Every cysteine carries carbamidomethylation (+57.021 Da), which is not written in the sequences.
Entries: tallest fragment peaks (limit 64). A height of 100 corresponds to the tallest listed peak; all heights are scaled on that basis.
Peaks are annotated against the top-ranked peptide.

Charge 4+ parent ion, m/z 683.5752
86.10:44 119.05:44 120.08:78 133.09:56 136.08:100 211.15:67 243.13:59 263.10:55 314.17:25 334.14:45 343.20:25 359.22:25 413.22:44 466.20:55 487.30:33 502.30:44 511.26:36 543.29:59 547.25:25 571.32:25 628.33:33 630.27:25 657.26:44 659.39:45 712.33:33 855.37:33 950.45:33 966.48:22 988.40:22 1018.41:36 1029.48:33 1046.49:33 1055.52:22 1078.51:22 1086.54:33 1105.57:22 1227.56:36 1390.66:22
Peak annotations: 502.30 [y4], 966.48 [y7], 1227.56 [y9], 1390.66 [y10], 263.10 [b2], 334.14 [b3], 855.37 [b8], 1018.41 [b9], 86.10 [imm(L/I)], 120.08 [imm(F)], 136.08 [imm(Y)]
Possible identities:
1. FDAVSGDYYPIIYFNDYWNLQK, probability 90%
Formula: C132H175N27O37
Mass error: +2.7 ppm
Matched intensity: 34%
Cleavages seen: 8 of 21
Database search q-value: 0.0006
Protein's organism: Homo sapiens
Measured neutral mass: 2730.272 Da
Stretches of unproven order: F1-D2, V4-Y8, P10-I12, F14-N15, D16-W18, N19-K22

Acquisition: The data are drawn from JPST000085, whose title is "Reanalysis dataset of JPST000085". The material is from Homo sapiens. Recorded for this sample: strain: 585A1 induced pluripotent stem cell line; material: cells. The proteins were cleaved with trypsin. Spectra from TripleTOF 5600.